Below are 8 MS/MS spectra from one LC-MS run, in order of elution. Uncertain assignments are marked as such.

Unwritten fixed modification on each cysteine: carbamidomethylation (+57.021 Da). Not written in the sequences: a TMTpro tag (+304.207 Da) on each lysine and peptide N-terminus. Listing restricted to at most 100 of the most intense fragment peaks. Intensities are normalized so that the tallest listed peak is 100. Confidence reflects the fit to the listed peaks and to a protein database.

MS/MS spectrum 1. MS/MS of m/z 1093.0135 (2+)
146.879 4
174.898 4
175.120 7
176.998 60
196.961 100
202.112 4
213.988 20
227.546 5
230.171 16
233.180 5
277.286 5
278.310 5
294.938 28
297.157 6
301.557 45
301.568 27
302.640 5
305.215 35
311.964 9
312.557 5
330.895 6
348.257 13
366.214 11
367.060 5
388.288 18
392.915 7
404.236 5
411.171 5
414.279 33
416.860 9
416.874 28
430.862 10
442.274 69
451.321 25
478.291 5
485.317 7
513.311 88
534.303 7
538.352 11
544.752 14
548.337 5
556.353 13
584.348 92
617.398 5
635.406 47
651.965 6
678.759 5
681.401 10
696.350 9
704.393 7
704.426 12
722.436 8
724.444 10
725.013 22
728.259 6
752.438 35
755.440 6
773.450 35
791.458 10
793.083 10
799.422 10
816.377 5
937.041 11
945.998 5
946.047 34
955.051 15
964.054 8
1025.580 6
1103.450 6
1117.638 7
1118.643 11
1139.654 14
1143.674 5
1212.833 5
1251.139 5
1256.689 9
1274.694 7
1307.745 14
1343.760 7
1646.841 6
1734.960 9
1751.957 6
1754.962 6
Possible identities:
1) HAAS[+79.9663]CHPM[+15.9949]HRGGPGRR isolated at M+1, 40%
Annotation: 175.120: y1; 305.215: tag ion; 414.279: a1; 442.274: b1; 485.317: a2; 513.311: b2; 556.353: a3; 584.348: b3; 755.440: y7

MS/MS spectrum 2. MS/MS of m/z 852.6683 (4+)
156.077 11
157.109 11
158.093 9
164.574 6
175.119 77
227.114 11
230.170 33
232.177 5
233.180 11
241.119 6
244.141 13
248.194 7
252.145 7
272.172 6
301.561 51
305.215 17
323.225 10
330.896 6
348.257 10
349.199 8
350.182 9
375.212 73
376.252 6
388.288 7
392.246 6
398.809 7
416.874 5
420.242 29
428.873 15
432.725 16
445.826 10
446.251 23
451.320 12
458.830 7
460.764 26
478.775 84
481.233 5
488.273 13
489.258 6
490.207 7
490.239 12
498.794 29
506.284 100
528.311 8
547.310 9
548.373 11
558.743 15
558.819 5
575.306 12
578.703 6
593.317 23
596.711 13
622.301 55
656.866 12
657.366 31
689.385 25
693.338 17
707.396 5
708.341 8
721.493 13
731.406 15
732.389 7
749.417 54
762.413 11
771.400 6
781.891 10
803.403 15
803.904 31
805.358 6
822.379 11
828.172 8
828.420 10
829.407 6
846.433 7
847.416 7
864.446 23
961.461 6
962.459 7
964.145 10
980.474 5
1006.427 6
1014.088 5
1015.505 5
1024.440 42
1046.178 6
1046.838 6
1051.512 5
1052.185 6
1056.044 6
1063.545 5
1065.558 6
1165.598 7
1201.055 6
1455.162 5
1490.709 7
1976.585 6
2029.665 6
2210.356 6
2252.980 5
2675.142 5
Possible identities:
1) DSDAESDAGKKES[+79.9663]DDDSRPPHR isolated at M+1, 90%
2) DSDAES[+79.9663]DAGKKESDDDSRPPHR isolated at M+1, 10%
The doubt is over which residue is modified.
Bond coverage: 11 of 21
Annotation under the best match: 157.109: y1-18; 158.093: y1-17; 175.119: y1; 244.141: SR internal; 305.215: tag ion; 375.212: y6(2+); 392.246: a1; 420.242: b1; 432.725: y7(2+); 481.233: y8-18(2+); 488.273: y4-18; 490.239: y8(2+); 506.284: y4; 622.301: b3; 693.338: b4; 731.406: y6-18; 732.389: y6-17; 749.417: y6; 771.400: y14(3+); 822.379: b5; 846.433: y7-18; 847.416: y7-17; 864.446: y7; 961.461: y8-18; 962.459: y8-18 M+1; 1006.427: b7-18; 1024.440: b7; 1165.598: b14-98(2+); 1490.709: b19-18(2+)

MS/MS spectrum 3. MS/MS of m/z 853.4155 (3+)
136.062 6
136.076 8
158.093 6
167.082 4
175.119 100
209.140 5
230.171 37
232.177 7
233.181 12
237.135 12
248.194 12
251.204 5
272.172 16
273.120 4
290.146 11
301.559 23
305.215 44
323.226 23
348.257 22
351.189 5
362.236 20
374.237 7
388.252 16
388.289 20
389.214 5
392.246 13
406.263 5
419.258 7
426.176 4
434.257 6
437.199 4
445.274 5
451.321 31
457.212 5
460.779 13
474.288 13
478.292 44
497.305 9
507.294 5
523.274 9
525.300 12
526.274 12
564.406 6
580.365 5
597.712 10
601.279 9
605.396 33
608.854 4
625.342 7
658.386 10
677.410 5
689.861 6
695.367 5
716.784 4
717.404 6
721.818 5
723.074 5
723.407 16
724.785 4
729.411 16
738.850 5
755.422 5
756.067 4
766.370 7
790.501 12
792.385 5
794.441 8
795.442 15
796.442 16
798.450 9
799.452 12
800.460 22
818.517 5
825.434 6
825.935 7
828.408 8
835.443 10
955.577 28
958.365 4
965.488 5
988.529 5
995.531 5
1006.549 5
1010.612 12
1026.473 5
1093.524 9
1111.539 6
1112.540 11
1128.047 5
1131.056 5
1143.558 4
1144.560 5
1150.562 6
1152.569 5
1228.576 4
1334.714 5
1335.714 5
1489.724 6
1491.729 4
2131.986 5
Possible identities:
1) GYTS[+79.9663]DSEVYTDHGRPGK isolated at M+1, 50%
2) GYTSDS[+79.9663]EVYTDHGRPGK isolated at M+1, 25%
3) GYT[+79.9663]SDSEVYTDHGRPGK isolated at M+1, 20%
The doubt is over which residue is modified.
Annotation under the best match: 136.076: imm. Y; 305.215: tag ion; 351.189: HGR internal; 362.236: b1; 451.321: y1; 478.292: y6(2+); 497.305: a2; 507.294: b2-18; 525.300: b2; 605.396: y3; 695.367: b4-98; 818.517: y5; 825.434: y12(2+); 825.935: y12(2+) M+1; 955.577: y6; 1026.473: b7-98; 1334.714: y9; 1335.714: y9 M+1

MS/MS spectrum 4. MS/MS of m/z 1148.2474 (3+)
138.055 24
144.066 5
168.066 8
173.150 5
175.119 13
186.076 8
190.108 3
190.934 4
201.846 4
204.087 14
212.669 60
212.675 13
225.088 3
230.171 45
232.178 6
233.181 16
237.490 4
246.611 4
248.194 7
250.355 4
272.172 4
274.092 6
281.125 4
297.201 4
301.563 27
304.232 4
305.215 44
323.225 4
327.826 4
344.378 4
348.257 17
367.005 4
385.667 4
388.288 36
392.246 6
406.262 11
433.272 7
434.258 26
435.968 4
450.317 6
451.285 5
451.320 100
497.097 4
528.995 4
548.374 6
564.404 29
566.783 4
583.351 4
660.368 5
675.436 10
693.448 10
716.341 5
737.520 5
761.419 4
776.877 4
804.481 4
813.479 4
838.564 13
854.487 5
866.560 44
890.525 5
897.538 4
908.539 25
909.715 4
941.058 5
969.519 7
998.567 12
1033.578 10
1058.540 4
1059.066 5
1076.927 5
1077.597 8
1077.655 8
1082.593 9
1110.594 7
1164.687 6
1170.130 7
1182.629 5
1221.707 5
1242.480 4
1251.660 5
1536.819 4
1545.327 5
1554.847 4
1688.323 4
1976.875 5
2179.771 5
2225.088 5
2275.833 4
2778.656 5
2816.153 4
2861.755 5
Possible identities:
1) EKPNSGGT[+79.9663]KSDS[+79.9663]ASDSQEIK isolated at M+1, 65%
2) EKPNSGGT[+79.9663]KSDSAS[+79.9663]DSQEIK isolated at M+1, 15%
3) EKPNSGGTKS[+79.9663]DS[+79.9663]ASDSQEIK isolated at M+1, 10%
The doubt is over which residue is modified.
Annotation under the best match: 305.215: tag ion; 406.262: a1; 434.258: b1; 451.320: y1; 564.404: y2; 675.436: y3-18; 693.448: y3; 804.481: y4-17; 838.564: a2; 866.560: b2; 890.525: y5-18; 897.538: b9-98(2+); 908.539: y5; 941.058: b10-98(2+); 998.567: b11-98(2+); 1077.655: b4; 1110.594: y7; 1164.687: b5; 1221.707: b6

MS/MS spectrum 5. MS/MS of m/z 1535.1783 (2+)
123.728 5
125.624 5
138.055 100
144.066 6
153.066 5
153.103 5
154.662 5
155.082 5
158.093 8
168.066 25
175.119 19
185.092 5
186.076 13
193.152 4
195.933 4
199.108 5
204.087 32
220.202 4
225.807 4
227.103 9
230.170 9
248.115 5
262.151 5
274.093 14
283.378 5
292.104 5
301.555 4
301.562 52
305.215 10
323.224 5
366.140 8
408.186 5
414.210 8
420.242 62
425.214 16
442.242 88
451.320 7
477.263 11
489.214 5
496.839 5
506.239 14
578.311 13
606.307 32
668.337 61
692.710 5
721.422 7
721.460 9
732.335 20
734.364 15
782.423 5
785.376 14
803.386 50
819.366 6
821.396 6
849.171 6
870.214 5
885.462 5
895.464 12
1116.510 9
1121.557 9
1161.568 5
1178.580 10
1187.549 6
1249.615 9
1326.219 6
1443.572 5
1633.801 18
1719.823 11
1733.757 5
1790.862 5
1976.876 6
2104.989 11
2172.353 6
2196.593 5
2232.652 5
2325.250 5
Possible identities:
1) DGEQSPS[+79.9663]EASPSAQAGPENIPEPM[+15.9949]SR isolated at M+1, 50%
2) DGEQS[+79.9663]PSEASPSAQAGPENIPEPM[+15.9949]SR isolated at M+1, 25%
3) DGEQSPSEAS[+79.9663]PSAQAGPENIPEPM[+15.9949]SR isolated at M+1, 10%
The doubt is over which residue is modified.
Annotation under the best match: 158.093: y1-17; 175.119: y1; 262.151: y2; 305.215: tag ion; 420.242: b1; 442.242: y4-64; 477.263: b2; 489.214: y4-17; 506.239: y4; 578.311: a3; 606.307: b3; 668.337: y6-64; 732.335: y6; 734.364: b4; 803.386: b5-18; 821.396: b5; 895.464: y8-64; 1116.510: b8-98; 1121.557: y10-64; 1178.580: y11-64; 1187.549: b9-98; 1249.615: y12-64; 1719.823: y17-64; 1790.862: y18-64

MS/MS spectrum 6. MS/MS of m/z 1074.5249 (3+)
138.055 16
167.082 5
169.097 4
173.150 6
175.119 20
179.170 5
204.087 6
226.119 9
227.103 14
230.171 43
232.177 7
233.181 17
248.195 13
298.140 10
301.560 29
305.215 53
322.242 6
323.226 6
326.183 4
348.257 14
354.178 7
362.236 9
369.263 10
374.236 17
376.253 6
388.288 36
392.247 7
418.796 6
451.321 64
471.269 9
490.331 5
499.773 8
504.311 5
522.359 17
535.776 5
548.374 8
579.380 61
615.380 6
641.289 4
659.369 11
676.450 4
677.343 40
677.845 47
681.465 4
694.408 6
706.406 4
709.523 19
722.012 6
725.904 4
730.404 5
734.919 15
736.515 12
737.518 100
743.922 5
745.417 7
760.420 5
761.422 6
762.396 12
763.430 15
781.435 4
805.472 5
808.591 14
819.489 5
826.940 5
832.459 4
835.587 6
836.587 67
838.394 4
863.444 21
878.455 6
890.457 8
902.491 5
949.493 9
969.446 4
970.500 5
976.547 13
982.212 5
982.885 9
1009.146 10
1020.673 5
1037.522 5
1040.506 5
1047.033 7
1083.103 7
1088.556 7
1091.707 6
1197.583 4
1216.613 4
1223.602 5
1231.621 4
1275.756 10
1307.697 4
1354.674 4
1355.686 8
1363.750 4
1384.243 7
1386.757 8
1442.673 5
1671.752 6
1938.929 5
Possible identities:
1) KVPSAS[+79.9663]DS[+79.9663]DSKADS[+79.9663]DGAK, 70%
2) KVPSAS[+79.9663]DS[+79.9663]DS[+79.9663]KADSDGAK, 15%
The doubt is over which residue is modified.
Annotation under the best match: 305.215: tag ion; 369.263: b1(2+); 418.796: b2(2+); 451.321: y1; 522.359: y2; 579.380: y3; 694.408: y4; 706.406: DSKA internal; 709.523: a1; 734.919: y9-98(2+); 737.518: b1; 763.430: y5-98; 808.591: a2; 836.587: b2; 878.455: y6-98; 949.493: y7-98; 1020.673: b4; 1091.707: b5; 1275.756: b7-98

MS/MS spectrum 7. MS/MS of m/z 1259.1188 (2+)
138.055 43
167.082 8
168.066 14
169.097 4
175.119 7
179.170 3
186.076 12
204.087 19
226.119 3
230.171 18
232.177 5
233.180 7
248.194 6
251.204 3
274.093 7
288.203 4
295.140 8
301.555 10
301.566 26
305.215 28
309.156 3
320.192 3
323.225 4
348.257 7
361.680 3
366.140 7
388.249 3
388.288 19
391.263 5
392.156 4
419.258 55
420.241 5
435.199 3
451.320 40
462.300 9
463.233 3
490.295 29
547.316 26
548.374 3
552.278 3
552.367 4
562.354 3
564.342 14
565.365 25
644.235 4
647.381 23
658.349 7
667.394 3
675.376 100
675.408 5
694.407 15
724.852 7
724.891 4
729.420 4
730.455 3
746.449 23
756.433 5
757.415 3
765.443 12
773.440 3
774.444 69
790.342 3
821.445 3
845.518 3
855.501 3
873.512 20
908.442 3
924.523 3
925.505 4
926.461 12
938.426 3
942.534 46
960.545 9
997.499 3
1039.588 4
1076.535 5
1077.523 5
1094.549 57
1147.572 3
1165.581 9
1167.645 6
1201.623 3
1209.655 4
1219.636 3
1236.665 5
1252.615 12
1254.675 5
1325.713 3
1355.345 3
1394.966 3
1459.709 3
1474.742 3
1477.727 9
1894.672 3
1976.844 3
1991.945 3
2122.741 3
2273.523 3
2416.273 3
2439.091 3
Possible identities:
1) NAGQVVSPQS[+79.9663]APACAEN[+0.9840]K, 90%
Bond coverage: 12 of 17
Annotation: 169.097: AP internal; 226.119: PQ internal; 305.215: tag ion; 391.263: a1; 419.258: b1; 451.320: y1; 462.300: a2; 490.295: b2; 547.316: b3; 644.235: PACAEN[+0.9840] internal; 647.381: a4; 658.349: b4-17; 675.376: b4; 746.449: a5; 756.433: b5-18; 757.415: b5-17; 774.444: b5; 845.518: a6; 855.501: b6-18; 873.512: b6; 908.442: y5-18; 926.461: y5; 942.534: b7-18; 960.545: b7; 997.499: y6; 1039.588: b8-18; 1076.535: y7-18; 1077.523: y7-17; 1094.549: y7; 1147.572: y8-18; 1165.581: y8; 1167.645: b9-18; 1254.675: b10-98; 1325.713: b11-98; 1459.709: y11-98

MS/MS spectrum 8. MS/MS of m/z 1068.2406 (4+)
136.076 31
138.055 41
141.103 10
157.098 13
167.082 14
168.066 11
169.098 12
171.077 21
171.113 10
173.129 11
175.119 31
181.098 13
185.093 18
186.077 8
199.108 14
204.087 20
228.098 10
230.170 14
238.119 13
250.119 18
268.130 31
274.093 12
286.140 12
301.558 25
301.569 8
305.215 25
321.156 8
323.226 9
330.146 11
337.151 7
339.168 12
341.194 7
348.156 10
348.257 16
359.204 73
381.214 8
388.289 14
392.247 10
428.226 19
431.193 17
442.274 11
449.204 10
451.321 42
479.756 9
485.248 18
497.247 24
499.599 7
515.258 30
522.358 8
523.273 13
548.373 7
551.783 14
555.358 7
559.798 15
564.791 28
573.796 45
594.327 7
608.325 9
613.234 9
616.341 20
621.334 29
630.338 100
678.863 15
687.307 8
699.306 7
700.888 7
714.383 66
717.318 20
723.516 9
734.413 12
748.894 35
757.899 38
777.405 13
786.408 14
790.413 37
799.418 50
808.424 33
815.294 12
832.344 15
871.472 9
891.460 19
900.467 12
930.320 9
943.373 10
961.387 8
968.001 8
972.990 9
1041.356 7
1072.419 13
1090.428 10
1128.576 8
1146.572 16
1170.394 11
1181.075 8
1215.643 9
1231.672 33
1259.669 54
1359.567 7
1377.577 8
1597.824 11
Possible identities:
1) SRGEHSSTLPASTPSYTSGTSPTSLSSLEEDSDSS[+79.9663]PSR isolated at M+1, 95%
Bond coverage: 17 of 37
Annotation: 136.076: imm. Y; 141.103: PA-28 internal; 157.098: PS-28 internal; 167.082: PS-18 internal; 169.098: PA internal; 171.113: TP-28 internal; 175.119: y1; 181.098: TP-18 internal; 185.093: PS internal; 199.108: TP internal; 268.130: STP-18 internal; 286.140: STP internal; 305.215: tag ion; 330.146: PSY-18 internal; 341.194: y3-18; 348.156: PSY internal; 359.204: y3; 392.247: b1; 428.226: y4-98; 449.204: TPSY internal; 479.756: b6(2+); 515.258: y5-98; 523.273: b7(2+); 564.791: b8-18(2+); 573.796: b8(2+); 613.234: y5; 621.334: b9-18(2+); 630.338: b9(2+); 678.863: b10(2+); 714.383: b11(2+); 717.318: y7-98; 734.413: b4; 748.894: b12-18(2+); 757.899: b12(2+); 799.418: b13-18(2+); 808.424: b13(2+); 815.294: y7; 832.344: y8-98; 871.472: b5; 891.460: b15-18(2+); 900.467: b15(2+); 930.320: y8; 961.387: y9-98; 972.990: b16-18(2+); 1041.356: y9-18; 1090.428: y10-98; 1128.576: b8-18; 1170.394: y10-18; 1231.672: a9; 1259.669: b9; 1377.577: y13-98; 1597.824: b13-18

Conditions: The sample was prepared from Mus musculus. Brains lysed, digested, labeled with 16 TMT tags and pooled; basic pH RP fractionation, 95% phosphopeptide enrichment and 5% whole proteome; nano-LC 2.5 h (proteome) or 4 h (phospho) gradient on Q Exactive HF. The sample: material: brain. Proteins were subjected to digestion with trypsin. The instrument was Q Exactive HF, and the fragmentation method was HCD.